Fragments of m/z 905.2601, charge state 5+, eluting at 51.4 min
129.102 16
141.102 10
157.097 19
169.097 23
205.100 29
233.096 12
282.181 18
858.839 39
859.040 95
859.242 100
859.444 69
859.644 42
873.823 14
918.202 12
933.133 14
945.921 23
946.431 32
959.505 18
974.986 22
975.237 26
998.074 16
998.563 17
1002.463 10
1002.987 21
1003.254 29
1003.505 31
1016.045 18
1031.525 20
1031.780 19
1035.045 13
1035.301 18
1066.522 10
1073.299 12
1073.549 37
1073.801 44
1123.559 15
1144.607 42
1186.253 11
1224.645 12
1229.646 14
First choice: TMPAILNLNWGAWEKPLVDQIKLPAEMWERNEGTNEEAK [0.60]
Measured neutral mass: 4521.264 Da
Fragment assignments:
y16++	945.921
y17++ +L	1002.463
y24+++	933.133
y29+++	1123.559
y37^5	858.839
b2 +TM	233.096
y1-H2O	129.102
b17-H2O++	959.505
a2	205.100
y37^5 iso1	859.040
y37^5 iso2	859.242
y37^5 iso3	859.444
y16++ iso1	946.431

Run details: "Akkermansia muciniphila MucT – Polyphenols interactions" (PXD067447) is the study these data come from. Sample source (organism): Akkermansia muciniphila ATCC BAA-835. The proteins had been digested by trypsin. Instrument = Orbitrap Exploris 480; fragmentation = HCD.